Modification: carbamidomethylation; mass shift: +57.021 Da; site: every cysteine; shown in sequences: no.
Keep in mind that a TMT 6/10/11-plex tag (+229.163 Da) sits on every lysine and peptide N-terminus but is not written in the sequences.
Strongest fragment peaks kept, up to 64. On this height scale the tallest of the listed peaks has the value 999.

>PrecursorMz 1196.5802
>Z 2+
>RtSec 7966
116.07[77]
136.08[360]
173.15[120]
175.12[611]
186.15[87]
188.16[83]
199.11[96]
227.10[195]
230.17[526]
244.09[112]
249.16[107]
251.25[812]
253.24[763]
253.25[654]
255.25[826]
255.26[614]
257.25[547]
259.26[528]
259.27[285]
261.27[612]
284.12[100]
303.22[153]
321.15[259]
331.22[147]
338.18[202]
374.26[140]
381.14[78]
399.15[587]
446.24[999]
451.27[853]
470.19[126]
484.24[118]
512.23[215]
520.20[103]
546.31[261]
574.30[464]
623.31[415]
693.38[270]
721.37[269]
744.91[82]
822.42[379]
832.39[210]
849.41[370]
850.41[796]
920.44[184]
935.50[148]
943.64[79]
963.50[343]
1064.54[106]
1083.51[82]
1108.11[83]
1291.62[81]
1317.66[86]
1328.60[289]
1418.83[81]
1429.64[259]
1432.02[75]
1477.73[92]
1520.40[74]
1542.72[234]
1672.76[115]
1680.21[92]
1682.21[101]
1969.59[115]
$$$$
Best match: TDQFEITGSTYAPEGDIYR (99%)
PTMs: only the fixed ones; Precursor mass error: +1.1 ppm; Matched intensity: 54%; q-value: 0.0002; Order not fixed by the main ion series: G8-T10, P13-E14, G15-D16
Peak labels: 136.08 (immonium Y) | 175.12 (y1) | 199.11 (internal PE-28) | 227.10 (internal PE) | 230.17 (cleaved tag) | 244.09 (internal DQ) | 284.12 (internal PEG) | 303.22 (a1) | 321.15 (y2-17) | 331.22 (b1) | 338.18 (y2) | 399.15 (internal PEGD) | 446.24 (b2) | 451.27 (y3) | 512.23 (internal PEGDI) | 520.20 (internal DQFE) | 546.31 (a3) | 574.30 (b3) | 623.31 (y5) | 693.38 (a4) | 721.37 (b4) | 822.42 (a5) | 849.41 (y7) | 850.41 (b5) | 920.44 (y8) | 935.50 (a6) | 963.50 (b6) | 1064.54 (b7) | 1083.51 (y9) | 1291.62 (b10-18) | 1328.60 (y12)

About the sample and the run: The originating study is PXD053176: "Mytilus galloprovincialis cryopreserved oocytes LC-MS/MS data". The sample under study is from Mytilus galloprovincialis. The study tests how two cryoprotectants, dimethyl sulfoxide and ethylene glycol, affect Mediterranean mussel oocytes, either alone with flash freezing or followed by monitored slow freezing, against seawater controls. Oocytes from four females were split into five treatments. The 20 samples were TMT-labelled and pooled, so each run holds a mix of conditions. Recorded for this sample: material: oocytes; multiplexed conditions: seawater control, DMSO 1.5 M, ethylene glycol 1.5 M, each cryoprotectant with flash freezing or monitored slow freezing; fraction: 3. Enzymatic digestion was performed using trypsin. For these measurements the instrument was LTQ Orbitrap Elite.